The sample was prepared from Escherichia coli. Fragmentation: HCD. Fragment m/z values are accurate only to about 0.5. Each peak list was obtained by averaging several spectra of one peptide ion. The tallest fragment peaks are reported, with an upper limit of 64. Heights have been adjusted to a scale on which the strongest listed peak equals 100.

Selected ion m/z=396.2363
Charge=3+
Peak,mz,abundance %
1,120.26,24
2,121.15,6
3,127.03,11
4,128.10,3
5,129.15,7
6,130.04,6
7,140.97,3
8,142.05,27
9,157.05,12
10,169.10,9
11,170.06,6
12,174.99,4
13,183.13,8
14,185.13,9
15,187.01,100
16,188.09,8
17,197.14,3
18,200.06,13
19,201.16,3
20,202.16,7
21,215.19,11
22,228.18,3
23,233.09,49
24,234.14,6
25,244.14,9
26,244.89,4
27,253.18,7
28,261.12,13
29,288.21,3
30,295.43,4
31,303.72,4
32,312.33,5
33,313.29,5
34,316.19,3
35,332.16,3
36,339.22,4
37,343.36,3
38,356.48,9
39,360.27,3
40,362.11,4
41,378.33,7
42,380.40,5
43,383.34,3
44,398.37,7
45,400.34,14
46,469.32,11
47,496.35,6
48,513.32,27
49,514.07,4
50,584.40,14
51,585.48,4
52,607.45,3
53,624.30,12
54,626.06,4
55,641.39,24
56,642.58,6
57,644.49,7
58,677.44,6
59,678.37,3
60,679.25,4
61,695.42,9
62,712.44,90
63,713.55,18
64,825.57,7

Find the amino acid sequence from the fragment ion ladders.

Converting the precursor at m/z 396.2363 (3+) to neutral mass gives 1185.687 Da.

The y ladder begins at 19.018 (water plus a proton) and is read from the C-terminus:
y2 244.14: +225.12 = a gap consistent with K/Q + P
y3 400.34: +156.20 = R
y4 513.32: +112.98 = L/I
y5 641.39: +128.07 = K/Q
y6 712.44: +71.05 = A
y7 825.57: +113.13 = L/I
From the last y ion to the intact peptide (MH+): 361.12 = a gap that this step does not resolve

b series, read from the N-terminus, beginning at a proton (1.007):
b2 215.19: +214.18 = a gap consistent with D + V, or L/I + T
b3 362.11: +146.92 = F

Putting the steps together: <214.18>FLA(K/Q)LR<225.12>. This is not a full sequence. Mass does not tell L from I, so L stands for either.

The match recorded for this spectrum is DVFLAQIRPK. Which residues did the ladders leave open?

- DV: calculated 214.095, observed 214.18
- PK: calculated 225.148, observed 225.12
Peptide mass: 1185.687 Da (calculated).

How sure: 0.99
Peak identities: 187.01: a2+, 712.44: y6+, 513.32: y4+, 120.26: F immonium, 641.39: y5+, 713.55: y6+ iso1, 400.34: y3+, 215.19: b2+, 244.14: y2+, 695.42: y6-NH3+, 825.57: y7+, 496.35: y4-NH3+, 642.58: y5+ iso1, 362.11: b3+